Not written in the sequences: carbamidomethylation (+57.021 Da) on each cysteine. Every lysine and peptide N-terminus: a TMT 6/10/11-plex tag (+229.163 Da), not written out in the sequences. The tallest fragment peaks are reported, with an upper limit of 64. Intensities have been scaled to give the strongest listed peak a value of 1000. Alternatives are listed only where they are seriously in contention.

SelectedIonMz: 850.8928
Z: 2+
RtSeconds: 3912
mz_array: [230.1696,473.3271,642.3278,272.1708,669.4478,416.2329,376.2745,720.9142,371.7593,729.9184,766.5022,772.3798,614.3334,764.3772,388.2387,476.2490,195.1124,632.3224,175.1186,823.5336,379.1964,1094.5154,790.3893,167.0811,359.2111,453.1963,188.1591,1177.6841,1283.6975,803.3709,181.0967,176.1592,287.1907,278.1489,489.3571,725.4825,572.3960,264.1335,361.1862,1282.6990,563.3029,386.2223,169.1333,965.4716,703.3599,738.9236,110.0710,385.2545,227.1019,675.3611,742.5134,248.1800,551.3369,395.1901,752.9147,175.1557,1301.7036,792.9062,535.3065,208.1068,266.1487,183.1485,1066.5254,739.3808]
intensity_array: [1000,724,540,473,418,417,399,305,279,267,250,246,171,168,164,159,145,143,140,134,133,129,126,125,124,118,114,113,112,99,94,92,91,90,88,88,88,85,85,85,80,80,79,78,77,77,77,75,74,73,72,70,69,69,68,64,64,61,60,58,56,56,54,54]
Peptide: GEFS(+79.97)AS(+79.97)PM(+15.99)LK (fairly confident, 90%)
PTMs: phosphorylation on S4, phosphorylation on S6 and oxidation on M8 | Elemental formula: C63[13C]8H117N13[15N]2O26P2S | Mass error: +0.7 ppm | Explained intensity: 29% | Cleavages seen: 5 of 9 | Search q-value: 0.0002 | Protein match: Serine/arginine repetitive matrix protein 2 (SRRM2, Q9UQ35) | Location: 1119-1128
Fragment ions: 230.17 = intact tag | 669.45 = y4-CH4SO | 416.23 = b2 | 376.27 = y1 | 388.24 = a2 | 632.32 = b4-H3PO4 | 287.19 = b1 | 489.36 = y2 | 572.40 = y3-CH4SO | 563.30 = b3 | 703.36 = b5-H3PO4 | 535.31 = a3

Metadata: The specimen is from Homo sapiens. Experimental condition: strain: KKU-100; material: biliary tract cancer cells; extract: IMAC phosphopeptide enrichment. The protein sample was treated with trypsin for digestion. Instrument of acquisition: Q Exactive.